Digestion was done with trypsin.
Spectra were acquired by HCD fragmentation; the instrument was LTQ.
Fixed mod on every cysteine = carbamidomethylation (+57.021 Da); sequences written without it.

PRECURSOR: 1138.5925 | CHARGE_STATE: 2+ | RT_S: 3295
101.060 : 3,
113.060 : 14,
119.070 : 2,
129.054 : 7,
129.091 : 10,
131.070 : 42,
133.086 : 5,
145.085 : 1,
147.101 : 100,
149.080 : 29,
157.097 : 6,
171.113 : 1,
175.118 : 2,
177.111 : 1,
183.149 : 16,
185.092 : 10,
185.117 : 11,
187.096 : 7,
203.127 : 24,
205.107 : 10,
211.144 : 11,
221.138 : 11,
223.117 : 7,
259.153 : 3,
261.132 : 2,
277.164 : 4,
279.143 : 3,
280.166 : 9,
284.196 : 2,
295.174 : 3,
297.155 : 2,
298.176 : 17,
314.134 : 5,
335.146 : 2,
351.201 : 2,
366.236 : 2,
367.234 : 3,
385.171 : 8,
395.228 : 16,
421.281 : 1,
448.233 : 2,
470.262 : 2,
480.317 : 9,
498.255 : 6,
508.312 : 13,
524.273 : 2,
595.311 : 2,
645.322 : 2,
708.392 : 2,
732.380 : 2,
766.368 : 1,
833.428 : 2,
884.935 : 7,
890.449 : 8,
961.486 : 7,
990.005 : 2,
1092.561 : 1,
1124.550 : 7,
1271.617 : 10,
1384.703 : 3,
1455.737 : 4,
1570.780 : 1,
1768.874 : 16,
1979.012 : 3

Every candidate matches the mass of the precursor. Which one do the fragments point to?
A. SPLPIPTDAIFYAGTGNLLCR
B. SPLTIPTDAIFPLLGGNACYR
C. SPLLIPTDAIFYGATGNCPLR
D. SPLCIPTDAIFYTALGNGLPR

A
In terms of matched b and y ions, the counts are 19 for A, 5 for B, 5 for C and 5 for D.

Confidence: secure
Matched peaks:
mz,ion
157.097,a(2)
175.118,y(1)
185.092,b(2)
280.166,b(3)-H2O
298.176,b(3)
314.134,internal PTD
335.146,y(2)
367.234,a(4)
385.171,internal PTDA
395.228,b(4)
421.281,internal PLPI
448.233,y(3)
480.317,a(5)
498.255,internal PTDAI
508.312,b(5)
524.273,internal PIPTD
595.311,internal PIPTDA
645.322,internal PTDAIF
732.380,y(6)
833.428,y(7)
884.935,y(16) 2+
890.449,y(8)
961.486,y(9)
990.005,y(18) 2+
1124.550,y(10)
1271.617,y(11)
1384.703,y(12)
1455.737,y(13)
1768.874,y(16)
1979.012,y(18)